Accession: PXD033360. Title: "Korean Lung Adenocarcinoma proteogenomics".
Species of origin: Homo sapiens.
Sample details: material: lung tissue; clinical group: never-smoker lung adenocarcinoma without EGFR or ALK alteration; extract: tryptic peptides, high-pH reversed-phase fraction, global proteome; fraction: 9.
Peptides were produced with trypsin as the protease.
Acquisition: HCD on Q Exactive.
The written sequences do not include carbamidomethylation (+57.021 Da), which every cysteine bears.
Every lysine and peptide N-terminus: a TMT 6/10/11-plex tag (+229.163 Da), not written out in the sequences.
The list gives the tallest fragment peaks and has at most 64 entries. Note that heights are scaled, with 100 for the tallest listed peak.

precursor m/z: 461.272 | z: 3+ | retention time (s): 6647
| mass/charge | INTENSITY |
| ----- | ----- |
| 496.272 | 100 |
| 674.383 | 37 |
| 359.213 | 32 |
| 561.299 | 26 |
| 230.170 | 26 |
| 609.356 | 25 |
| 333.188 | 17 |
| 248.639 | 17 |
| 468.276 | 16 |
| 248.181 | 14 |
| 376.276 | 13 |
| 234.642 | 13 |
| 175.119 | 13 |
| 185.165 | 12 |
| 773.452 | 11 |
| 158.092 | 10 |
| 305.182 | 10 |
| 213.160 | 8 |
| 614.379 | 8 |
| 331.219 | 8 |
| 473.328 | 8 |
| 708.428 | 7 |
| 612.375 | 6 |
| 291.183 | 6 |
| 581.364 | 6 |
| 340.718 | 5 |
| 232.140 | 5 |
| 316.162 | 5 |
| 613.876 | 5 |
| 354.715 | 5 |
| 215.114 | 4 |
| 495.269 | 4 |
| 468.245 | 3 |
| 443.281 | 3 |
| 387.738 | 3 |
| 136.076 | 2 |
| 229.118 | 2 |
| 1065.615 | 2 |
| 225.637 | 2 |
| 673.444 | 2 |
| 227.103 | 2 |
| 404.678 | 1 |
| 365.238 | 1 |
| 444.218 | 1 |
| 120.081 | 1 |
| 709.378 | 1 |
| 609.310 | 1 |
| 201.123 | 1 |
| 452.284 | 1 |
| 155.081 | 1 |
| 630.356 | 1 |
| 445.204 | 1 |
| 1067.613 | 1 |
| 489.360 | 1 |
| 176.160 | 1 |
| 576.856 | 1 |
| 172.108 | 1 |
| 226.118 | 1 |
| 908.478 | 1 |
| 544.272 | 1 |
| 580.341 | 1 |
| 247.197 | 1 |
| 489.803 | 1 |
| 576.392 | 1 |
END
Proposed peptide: EHLVLVETGR (prob. 99%)
Modified residues: only the fixed ones
Monoisotopic mass: 1380.7928 Da
Observed mass: 1380.794 Da
Fragment assignments:
- y1-NH3, 158.09
- y1, 175.12
- internal LV-CO, 185.17
- internal VE-CO, 201.12
- internal LV, 213.16
- y2-NH3, 215.11
- internal VE, 229.12
- tag ion, 230.17
- y2, 232.14
- b2(2+), 248.64
- b3(2+), 305.18
- y3-NH3, 316.16
- a1, 331.22
- y3, 333.19
- b4(2+), 354.72
- b1, 359.21
- y4-H2O, 444.22
- y4-NH3, 445.20
- a2, 468.28
- b2, 496.27
- y5-NH3, 544.27
- y5, 561.30
- a3, 581.36
- b3, 609.36
- y6, 674.38
- b4, 708.43
- y7, 773.45